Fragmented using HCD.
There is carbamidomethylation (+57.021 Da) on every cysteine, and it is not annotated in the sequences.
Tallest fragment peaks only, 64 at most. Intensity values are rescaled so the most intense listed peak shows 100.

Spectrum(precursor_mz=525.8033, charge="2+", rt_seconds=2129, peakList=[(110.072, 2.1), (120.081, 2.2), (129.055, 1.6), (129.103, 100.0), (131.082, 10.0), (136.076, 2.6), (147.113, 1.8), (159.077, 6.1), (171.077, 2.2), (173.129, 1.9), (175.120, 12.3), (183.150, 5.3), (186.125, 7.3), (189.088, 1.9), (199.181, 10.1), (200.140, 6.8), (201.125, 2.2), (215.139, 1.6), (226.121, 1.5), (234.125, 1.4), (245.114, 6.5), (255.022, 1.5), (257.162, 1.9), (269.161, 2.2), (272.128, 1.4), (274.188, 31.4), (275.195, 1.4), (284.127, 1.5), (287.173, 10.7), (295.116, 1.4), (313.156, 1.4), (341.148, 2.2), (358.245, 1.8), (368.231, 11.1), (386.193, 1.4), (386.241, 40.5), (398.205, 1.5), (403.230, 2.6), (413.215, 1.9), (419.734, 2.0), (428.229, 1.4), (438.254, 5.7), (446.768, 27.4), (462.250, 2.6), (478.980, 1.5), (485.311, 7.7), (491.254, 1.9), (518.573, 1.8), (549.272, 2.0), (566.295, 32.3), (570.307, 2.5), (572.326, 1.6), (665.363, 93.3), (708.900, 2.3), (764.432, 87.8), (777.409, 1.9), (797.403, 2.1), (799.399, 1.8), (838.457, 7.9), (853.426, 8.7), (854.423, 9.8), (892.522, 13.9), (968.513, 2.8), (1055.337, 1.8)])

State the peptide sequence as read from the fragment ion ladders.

Converting the precursor at m/z 525.8033 (2+) to neutral mass gives 1049.592 Da.

Starting from water plus a proton (19.018), the y series reads from the C-terminus:
y1 175.120: +156.102 = R
y2 274.188: +99.068 = V
y3 403.230: +129.042 = E
y4 566.295: +163.065 = Y
y5 665.363: +99.068 = V
y6 764.432: +99.069 = V
y7 892.522: +128.090 = K
From the final y ion to the full peptide (MH+): 158.08 = a gap (could be A + S, or G + T, in either order)

Here is the b series, read from the N-terminus and starting from a proton (1.007):
b2 159.077: +158.070 = a gap (could be A + S, or G + T, in either order)
b3 287.173: +128.096 = K
b4 386.241: +99.068 = V
b5 485.311: +99.070 = V
b7 777.409: +292.098 = a gap (could be E + Y, in either order)
Difference between MH+ less water and the last b ion: 255.18 = a gap (could be R + V, in either order)

Partial sequence: (158.070 Da)KVVYEVR.

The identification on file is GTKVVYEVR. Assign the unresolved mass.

GT accounts for the 158.070 gap (calc. 158.069).
The whole peptide comes to 1049.587 Da, against 1049.592 measured.

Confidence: firm
Assigned peaks: y5 665.36 | y6 764.43 | b4 386.24 | y4 566.30 | y2 274.19 | y7²⁺ 446.77 | y7 892.52 | y1 175.12 | b4-H2O 368.23 | b3 287.17 | a2 131.08 | b5 485.31 | b2 159.08 | y7-NH3²⁺ 438.25 | imm(Y) 136.08 | y3 403.23 | b3-H2O 269.16 | y4-NH3 549.27 | y2-NH3 257.16 | b7 777.41 | int VVYE 491.25 | a4 358.25